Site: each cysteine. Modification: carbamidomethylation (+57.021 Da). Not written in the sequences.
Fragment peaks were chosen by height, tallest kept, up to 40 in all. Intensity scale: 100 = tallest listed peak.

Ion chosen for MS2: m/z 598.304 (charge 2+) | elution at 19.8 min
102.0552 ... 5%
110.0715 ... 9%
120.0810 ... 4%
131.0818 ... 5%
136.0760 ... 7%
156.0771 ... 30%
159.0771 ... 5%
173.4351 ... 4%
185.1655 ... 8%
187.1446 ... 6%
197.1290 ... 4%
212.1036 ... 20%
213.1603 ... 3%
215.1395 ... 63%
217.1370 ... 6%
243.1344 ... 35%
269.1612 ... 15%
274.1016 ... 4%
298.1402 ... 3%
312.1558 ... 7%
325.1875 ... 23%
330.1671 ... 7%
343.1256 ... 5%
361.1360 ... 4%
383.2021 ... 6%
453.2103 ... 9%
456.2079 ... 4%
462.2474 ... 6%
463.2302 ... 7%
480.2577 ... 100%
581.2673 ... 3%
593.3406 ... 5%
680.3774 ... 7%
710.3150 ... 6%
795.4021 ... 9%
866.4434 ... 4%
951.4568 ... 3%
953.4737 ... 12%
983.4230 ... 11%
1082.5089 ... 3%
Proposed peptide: IESADSIPNLH, 0.99
Molecular formula: C51H82N14O19 | Intensity explained: 82% | Cleavages seen: 10 of 10 | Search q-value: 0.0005 | Specificity: one end was not made by the enzyme
Labelled peaks:
102.0552 ... 5% imm E
110.0715 ... 9% imm H
120.0810 ... 4% ?
131.0818 ... 5% internal SA-CO
136.0760 ... 7% ?
156.0771 ... 30% y1
159.0771 ... 5% internal SA
173.4351 ... 4% ?
185.1655 ... 8% ?
187.1446 ... 6% ?
197.1290 ... 4% ?
212.1036 ... 20% internal PN
213.1603 ... 3% ?
215.1395 ... 63% a2
217.1370 ... 6% ?
243.1344 ... 35% b2
269.1612 ... 15% y2
274.1016 ... 4% internal SAD
298.1402 ... 3% ?
312.1558 ... 7% b3-H2O
325.1875 ... 23% internal IPN
330.1671 ... 7% b3
343.1256 ... 5% ?
361.1360 ... 4% internal SADS
383.2021 ... 6% y3
453.2103 ... 9% ?
456.2079 ... 4% ?
462.2474 ... 6% y4-H2O
463.2302 ... 7% y4-NH3
480.2577 ... 100% y4
581.2673 ... 3% ?
593.3406 ... 5% y5
680.3774 ... 7% y6
710.3150 ... 6% ?
795.4021 ... 9% y7
866.4434 ... 4% y8
951.4568 ... 3% ?
953.4737 ... 12% y9
983.4230 ... 11% ?
1082.5089 ... 3% y10

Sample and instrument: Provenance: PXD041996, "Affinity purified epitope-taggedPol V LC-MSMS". Species: Arabidopsis thaliana. RNA polymerase V was affinity purified from an Arabidopsis thaliana T87 cell line stably expressing FLAG-tagged NRPE1 and analysed by LC-MS/MS to confirm its subunit composition, supporting a cryo-EM structure of the Pol V elongation complex bound to KTF1. A single run was acquired. Sample conditions: strain: T87 cell line; material: cultured cells; genotype: stably expressing 3xFLAG-10xHis-NRPE1 and GFP; extract: anti-FLAG affinity purified Pol V complex; medium: JPL3 medium. Protein cleavage by trypsin. Mass spectrometer: Q Exactive. Fragmentation method: HCD.